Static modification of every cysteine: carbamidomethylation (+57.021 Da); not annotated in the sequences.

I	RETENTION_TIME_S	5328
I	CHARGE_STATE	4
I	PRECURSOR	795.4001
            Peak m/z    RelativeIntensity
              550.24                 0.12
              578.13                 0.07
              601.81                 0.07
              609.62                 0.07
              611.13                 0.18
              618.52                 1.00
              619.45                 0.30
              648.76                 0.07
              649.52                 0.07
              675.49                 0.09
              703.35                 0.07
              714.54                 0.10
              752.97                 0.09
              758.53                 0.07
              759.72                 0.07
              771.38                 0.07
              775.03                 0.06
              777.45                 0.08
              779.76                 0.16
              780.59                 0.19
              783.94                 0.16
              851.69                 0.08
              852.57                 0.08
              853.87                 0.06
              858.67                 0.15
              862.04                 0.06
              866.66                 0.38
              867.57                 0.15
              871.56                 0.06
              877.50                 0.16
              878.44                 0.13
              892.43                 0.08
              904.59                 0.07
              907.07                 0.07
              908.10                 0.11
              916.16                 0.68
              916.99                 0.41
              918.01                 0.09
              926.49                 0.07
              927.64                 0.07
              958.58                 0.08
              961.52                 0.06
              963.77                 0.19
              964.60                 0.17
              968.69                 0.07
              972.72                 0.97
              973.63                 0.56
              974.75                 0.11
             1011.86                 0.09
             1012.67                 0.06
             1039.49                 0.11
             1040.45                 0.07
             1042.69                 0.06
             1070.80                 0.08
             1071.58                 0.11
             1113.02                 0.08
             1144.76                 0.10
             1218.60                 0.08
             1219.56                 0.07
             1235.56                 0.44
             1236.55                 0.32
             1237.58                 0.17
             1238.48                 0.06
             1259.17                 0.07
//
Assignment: FDGILGM[Oxidation]GYPHISVNNVLPVFDNLM[Oxidation]QQK
Chance of being right: 0.90
Modifications: oxidation on M7 and oxidation on M25 | Elemental formula: C143H220N36O42S2 | Monoisotopic mass: 3177.5627 Da | Mass error: +2.7 ppm | Explained intensity: 43%
Peak annotations: 550.24 y4, 618.52 y10^2, 777.45 y6, 866.66 b16^2, 892.43 y7, 916.16 b17^2, 972.72 b18^2, 1039.49 y8, 1040.45 y8 M+1, 1070.80 b20^2, 1218.60 y10-NH3, 1219.56 y10-NH3 M+1, 1235.56 y10, 1236.55 y10 M+1

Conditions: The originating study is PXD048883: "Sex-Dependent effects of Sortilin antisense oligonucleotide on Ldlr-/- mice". Sample from Mus musculus. Experimental condition: material: aortic arch; genotype: Ldlr knockout; medium: high-fat diet; time: 15 weeks of treatment; treatment: control antisense oligonucleotide (ASO-CT). The digesting enzyme was trypsin. The mass spectrometer used was Orbitrap Fusion Lumos, with CID as the fragmentation method. Fragments were measured at unit resolution, so match them within 0.5 m/z.